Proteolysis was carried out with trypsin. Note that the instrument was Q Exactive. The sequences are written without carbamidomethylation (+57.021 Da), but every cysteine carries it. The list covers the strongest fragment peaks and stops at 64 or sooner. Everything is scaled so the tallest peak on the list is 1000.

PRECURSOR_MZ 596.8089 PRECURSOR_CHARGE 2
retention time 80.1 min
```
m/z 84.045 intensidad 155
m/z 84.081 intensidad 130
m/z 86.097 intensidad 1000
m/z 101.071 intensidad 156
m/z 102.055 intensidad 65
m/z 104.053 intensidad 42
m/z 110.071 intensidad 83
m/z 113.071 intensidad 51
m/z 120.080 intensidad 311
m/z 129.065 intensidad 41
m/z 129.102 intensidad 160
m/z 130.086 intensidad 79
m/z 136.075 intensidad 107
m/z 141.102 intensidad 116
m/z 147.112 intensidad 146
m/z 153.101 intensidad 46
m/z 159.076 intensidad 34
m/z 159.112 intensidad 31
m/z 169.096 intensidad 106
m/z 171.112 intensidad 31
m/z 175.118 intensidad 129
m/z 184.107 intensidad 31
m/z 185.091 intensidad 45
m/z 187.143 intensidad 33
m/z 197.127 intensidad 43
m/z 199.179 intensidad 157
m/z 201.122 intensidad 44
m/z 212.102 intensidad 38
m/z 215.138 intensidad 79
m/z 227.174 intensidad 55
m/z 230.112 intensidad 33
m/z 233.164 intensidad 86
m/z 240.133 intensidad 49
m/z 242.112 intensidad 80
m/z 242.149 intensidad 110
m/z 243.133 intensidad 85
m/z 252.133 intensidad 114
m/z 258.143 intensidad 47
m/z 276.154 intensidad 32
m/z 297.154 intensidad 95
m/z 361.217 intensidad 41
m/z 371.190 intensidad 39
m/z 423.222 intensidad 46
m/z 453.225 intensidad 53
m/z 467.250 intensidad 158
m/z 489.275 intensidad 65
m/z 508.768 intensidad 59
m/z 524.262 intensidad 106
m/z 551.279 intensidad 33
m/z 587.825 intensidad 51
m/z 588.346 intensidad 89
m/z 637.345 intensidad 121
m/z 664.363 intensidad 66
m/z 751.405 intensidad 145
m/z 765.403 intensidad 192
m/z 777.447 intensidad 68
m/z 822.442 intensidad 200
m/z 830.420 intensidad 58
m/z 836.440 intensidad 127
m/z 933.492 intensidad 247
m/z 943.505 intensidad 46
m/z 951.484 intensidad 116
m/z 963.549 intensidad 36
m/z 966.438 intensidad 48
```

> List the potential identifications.
ASTPAQLAFMR [secure]

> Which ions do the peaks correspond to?
175.118 (y1 +R), 453.225 (y3 +FM), 524.262 (y4 +A), 637.345 (y5 +L), 765.403 (y6 +Q), 836.440 (y7 +A), 933.492 (y8 +P), 467.250 (y8++), 159.076 (b2 +AS), 508.768 (y9-H2O++), 242.112 (b3-H2O), 141.102 (internal PA-CO), 169.096 (internal PA), 242.149 (internal QL), 297.154 (internal PAQ), 84.045 (imm(Q-NH3)), 86.097 (imm(L/I)), 101.071 (imm(Q)), 104.053 (imm(M)), 120.080 (imm(F))

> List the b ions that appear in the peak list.
b2.